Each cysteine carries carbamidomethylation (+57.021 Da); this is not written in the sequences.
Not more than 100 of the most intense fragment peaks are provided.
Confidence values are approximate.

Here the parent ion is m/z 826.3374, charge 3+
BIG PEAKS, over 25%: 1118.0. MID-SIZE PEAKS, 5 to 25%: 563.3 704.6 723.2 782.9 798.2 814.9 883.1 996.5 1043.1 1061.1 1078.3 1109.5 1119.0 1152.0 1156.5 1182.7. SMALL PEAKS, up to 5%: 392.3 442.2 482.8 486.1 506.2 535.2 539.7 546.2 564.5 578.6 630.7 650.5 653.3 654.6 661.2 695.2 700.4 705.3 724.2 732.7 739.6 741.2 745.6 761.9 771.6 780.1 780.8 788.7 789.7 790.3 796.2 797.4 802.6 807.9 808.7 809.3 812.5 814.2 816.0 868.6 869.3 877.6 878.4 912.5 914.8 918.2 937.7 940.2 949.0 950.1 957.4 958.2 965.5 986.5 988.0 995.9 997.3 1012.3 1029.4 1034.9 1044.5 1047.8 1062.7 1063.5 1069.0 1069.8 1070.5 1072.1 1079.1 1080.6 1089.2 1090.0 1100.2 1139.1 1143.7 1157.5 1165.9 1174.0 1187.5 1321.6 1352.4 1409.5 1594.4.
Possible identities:
1. IEGGEYRLCNESGECCGNGCR | very strong
Mods: only the fixed ones | Molecular formula: C94H149N33O38S4 | Matched intensity: 54% | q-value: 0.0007 | Protein: UPF0251 protein C8U37_10850 (C8U37_10850, A0A2T5IL03) | Residues: 89-109 | Species: Trichococcus patagoniensis | Residues the ladder does not order: G3-E5, R7-L8, N10-E11, G13-E14, G19-C20
Explained peaks: 486.1 is b5, 506.2 is y4, 535.2 is y9^2+, 539.7 is b9^2+, 563.3 is y5, 578.6 is y10^2+, 661.2 is b11^2+, 700.4 is y12^2+, 704.6 is b12^2+, 723.2 is y6, 724.2 is y6 M+1, 780.1 is y13^2+, 798.2 is b14^2+, 883.1 is y7, 914.8 is y15^2+, 986.5 is b17^2+, 996.5 is y16^2+, 1043.1 is b18^2+, 1078.3 is b9, 1079.1 is b9 M+1, 1118.0 is y19^2+, 1152.0 is b20^2+, 1156.5 is y10, 1157.5 is y10 M+1, 1182.7 is y20^2+, 1321.6 is b11

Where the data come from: The sample was taken from Trichococcus patagoniensis. Cells lysed by French press; 40 µg protein run briefly on SDS gel, Coomassie stained, reduced and carbamidomethylated, cut into 4 slices, in-gel trypsin digestion; nanoLC–LTQ-Orbitrap XL MS/MS. Conditions of this sample: strain: DSM 18806T; material: cells; treatment: growth at 0 °C; extract: French press lysate, in-gel tryptic digest; fraction: gel slice d. Protease used: trypsin. How were the ions fragmented? By CID. Expect fragment mass errors of up to 0.5 m/z.